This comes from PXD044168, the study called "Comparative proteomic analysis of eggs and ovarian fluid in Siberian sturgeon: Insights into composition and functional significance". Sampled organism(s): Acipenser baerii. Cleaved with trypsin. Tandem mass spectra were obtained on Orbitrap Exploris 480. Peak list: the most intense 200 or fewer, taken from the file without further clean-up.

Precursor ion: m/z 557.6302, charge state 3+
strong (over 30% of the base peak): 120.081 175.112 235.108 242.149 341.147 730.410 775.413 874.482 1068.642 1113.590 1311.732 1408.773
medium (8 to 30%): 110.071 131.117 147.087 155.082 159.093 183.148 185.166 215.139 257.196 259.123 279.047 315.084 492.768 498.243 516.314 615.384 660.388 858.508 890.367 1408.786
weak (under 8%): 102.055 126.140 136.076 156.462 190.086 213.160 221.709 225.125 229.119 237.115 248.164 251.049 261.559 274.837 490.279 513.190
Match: DFPGADPLKDVEVLR - 99%
Modified residues: none; Chemical formula: C75H119N19O24; Calculated monoisotopic mass: 1669.8675 Da; Backbone bonds with an ion: 7 of 14; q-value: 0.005; Measured neutral mass: 1669.869 Da
Peak identities:
* 102.055 = Imm-E
* 120.081 = Imm-F
* 235.108 = a2
* 341.147 = internal PGAD
* 516.314 = y4
* 615.384 = y5
* 730.410 = y6
* 858.508 = y7
* 1068.642 = y9
* 1311.732 = y12
* 1408.773 = y13
Likely interfering peptide: IQVDAVMALR, 2+, precursor 558.32. Ions: b2 242.149, y4 490.279, y6 660.388, y7 775.413, y8 874.482